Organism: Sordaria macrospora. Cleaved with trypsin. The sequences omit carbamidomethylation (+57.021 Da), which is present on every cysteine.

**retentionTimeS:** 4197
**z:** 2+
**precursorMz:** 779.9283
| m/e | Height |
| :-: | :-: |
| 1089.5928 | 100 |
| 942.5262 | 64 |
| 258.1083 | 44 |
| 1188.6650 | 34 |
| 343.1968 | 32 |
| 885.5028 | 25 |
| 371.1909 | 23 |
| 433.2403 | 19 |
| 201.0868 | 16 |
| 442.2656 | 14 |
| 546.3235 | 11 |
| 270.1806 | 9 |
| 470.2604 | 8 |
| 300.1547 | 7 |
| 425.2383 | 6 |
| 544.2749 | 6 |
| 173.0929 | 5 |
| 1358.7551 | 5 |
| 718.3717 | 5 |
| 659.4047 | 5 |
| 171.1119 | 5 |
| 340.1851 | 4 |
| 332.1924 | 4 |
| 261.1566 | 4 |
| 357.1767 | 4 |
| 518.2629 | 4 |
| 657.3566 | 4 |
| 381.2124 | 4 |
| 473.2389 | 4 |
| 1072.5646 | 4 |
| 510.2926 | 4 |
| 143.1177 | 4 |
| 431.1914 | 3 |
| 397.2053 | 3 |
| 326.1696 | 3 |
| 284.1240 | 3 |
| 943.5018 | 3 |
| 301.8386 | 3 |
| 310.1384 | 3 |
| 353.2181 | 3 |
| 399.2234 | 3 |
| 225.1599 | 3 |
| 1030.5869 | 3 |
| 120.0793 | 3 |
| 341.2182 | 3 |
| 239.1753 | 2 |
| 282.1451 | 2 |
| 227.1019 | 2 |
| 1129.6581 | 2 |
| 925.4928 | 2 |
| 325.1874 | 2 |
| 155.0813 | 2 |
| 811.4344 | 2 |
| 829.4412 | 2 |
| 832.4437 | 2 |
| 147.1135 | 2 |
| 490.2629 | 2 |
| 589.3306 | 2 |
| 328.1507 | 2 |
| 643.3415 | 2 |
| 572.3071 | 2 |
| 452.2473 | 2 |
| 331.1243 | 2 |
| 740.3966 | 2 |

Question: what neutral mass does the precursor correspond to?
1557.842 Da, calculated as (m/z − 1.00728) × 2.

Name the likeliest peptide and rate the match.
1. AEGLVFGPEIITANK	secure, 99%

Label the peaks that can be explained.
y_10 at 1089.5928, y_9 at 942.5262, b_3 at 258.1083, y_11 at 1188.6650, a_4 at 343.1968, y_8 at 885.5028, b_4 at 371.1909, y_4 at 433.2403, b_2 at 201.0868, a_5 at 442.2656, y_5 at 546.3235, internal GLV at 270.1806, b_5 at 470.2604, internal EGL at 300.1547, a_2 at 173.0929, y_13 at 1358.7551, y_6 at 659.4047, internal GL at 171.1119, internal PEI at 340.1851, y_3 at 332.1924, y_2 at 261.1566, y_10-NH3 at 1072.5646, internal GL-CO at 143.1177, internal FGPE at 431.1914, internal GPEI at 397.2053, internal GPE at 284.1240, internal EGLV at 399.2234, imm(F) at 120.0793, internal EGL-H2O at 282.1451, internal PE at 227.1019, y_9-NH3 at 925.4928, internal GP at 155.0813, y_1 at 147.1135, b_5-H2O at 452.2473

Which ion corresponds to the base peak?
That's y_10 at m/z 1089.5928, in other words the last 10 residues (FGPEIITANK), charge 1+.

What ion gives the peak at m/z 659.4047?
That peak, m/z 659.4047, is y_6: the last 6 residues (IITANK), charge 1+.